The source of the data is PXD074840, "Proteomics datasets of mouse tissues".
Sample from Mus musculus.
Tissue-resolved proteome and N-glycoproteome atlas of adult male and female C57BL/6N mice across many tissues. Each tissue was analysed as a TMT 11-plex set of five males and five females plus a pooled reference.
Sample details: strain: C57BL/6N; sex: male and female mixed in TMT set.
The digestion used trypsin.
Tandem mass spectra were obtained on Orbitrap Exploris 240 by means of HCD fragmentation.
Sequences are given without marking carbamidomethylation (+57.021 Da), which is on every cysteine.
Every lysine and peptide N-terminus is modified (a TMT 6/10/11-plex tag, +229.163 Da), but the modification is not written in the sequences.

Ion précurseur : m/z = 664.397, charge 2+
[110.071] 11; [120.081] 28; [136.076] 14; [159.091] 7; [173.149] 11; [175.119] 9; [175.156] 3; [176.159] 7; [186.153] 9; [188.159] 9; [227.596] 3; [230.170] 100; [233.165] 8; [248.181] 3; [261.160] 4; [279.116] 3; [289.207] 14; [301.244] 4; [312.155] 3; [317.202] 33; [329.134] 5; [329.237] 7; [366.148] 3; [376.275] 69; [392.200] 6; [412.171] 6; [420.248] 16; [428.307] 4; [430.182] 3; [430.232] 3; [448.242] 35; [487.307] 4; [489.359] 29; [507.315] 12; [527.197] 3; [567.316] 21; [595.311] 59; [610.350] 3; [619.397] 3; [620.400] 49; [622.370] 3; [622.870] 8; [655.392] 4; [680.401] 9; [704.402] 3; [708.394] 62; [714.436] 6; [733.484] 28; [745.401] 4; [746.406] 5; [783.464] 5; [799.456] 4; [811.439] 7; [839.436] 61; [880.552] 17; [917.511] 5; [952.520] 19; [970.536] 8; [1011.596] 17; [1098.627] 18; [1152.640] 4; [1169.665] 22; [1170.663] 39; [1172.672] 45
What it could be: {"SMFLMIK": "99%"}
PTMs: only the fixed ones
Bonds covered: 6 of 6
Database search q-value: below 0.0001
Source protein: Dehydrogenase/reductase SDR family member 6 (Bdh2, Q8JZV9)
Protein positions: 108-114
Explained peaks: y1 (376.275) | y2 (489.359) | y3 (620.400) | y4 (733.484) | y5 (880.552) | y6 (1011.596) | b1 (317.202) | b2 (448.242) | b3 (595.311) | b4 (708.394) | b5 (839.436) | b6 (952.520) | b2-H2O (430.232) | a1 (289.207) | a2 (420.248) | a3 (567.316) | a4 (680.401) | a5 (811.439) | precursor-H2O++ (655.392) | internal FL-CO (233.165) | internal FL (261.160) | internal MF (279.116) | internal MFL (392.200) | imm(F) (120.081) | whole tag (230.170)